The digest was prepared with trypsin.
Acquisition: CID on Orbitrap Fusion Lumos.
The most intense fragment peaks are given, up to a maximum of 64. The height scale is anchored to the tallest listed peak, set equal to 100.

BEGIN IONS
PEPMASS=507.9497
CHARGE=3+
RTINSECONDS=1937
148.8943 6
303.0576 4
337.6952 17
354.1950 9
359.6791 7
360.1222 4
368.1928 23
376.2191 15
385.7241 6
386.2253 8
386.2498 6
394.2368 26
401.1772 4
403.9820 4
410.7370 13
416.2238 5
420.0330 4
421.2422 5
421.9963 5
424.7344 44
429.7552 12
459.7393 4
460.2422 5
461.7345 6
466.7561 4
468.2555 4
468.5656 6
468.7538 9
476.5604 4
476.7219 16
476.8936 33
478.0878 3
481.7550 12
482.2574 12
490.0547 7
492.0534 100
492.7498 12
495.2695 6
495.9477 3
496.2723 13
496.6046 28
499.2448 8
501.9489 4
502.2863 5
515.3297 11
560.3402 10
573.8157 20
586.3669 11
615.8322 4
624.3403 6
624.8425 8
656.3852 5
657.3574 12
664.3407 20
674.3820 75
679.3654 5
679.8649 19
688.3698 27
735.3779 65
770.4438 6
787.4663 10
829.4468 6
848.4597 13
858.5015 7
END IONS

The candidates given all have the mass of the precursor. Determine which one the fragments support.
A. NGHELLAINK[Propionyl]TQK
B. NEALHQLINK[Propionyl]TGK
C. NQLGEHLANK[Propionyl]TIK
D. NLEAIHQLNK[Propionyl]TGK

A, which is NGHELLAINK[Propionyl]TQK. In terms of matched b and y ions, the counts are 17 for A, 1 for B, 1 for C and 1 for D.

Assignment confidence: probable, 90%
Peak identities:
337.70,y5 2+
359.68,b7-NH3 2+
368.19,b7 2+
376.22,y3
385.72,y6-NH3 2+
394.24,y6 2+
416.22,b8-NH3 2+
421.24,y7-NH3 2+
424.73,b8 2+
429.76,y7 2+
481.76,b9 2+
482.26,b9 2+ isotope
501.95,precursor-H2O 3+
502.29,precursor-H2O 3+ isotope
560.34,y4
573.82,b10 2+
615.83,b11-NH3 2+
624.34,b11 2+
624.84,b11 2+ isotope
657.36,y5-NH3
664.34,b6
674.38,y5
679.37,b12-H2O 2+
688.37,b12 2+
735.38,b7
770.44,y6-NH3
787.47,y6
848.46,b8
858.50,y7